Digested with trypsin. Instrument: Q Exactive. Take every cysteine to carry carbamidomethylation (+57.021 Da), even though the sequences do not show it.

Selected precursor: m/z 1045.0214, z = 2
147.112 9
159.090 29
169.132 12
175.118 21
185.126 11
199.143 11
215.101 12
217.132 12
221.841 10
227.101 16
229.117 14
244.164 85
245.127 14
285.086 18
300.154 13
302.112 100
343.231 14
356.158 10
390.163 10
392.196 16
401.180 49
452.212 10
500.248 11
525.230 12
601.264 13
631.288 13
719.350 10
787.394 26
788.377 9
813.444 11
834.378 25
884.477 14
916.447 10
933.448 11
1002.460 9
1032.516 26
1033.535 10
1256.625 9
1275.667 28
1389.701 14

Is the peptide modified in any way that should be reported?
No modification to report.

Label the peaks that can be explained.
ion	m/z
y1 +K	147.112
y2 +P	244.164
y3 +V	343.231
y8	813.444
y9 +A	884.477
y12 +PFF	1275.667
y13 +N	1389.701
b2 +WD	302.112
b3 +V	401.180
b4 +V	500.248
VV internal	199.143
DV internal	215.101
PF-CO internal	217.132
VE internal	229.117
PF internal	245.127
VEA internal	300.154
PFF internal	392.196
Imm-W	159.090

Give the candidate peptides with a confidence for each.
#1 WDVVEANPFFAANADVVPK (almost certain)